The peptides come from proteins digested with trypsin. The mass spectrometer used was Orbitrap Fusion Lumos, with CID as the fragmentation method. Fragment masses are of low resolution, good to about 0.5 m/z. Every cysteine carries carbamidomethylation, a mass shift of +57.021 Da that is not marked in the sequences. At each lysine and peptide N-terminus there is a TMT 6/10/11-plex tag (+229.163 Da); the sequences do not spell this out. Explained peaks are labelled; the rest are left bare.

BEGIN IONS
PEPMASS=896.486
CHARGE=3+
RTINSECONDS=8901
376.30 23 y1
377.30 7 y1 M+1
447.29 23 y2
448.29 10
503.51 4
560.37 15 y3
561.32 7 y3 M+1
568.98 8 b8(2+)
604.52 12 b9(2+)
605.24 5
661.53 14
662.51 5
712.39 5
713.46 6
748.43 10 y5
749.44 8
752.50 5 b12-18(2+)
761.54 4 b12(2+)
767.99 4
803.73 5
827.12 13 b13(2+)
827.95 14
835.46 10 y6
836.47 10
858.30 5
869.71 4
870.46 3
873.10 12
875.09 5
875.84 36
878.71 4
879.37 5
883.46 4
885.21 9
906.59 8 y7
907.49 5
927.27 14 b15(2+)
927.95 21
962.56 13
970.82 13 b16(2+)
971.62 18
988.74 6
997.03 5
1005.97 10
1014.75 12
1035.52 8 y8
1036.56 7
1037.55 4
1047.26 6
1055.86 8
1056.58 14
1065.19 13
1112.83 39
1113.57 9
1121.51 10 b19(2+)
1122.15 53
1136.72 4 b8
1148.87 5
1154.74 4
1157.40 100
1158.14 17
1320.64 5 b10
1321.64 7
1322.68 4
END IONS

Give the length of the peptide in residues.
The peptide has 21 residues.

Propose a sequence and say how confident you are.
HENNLSVLAISNMEASSTLAK (almost certain)

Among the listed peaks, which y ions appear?
y1, y2, y3, y5, y6, y7 and y8.

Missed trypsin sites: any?
Missed cleavages: none.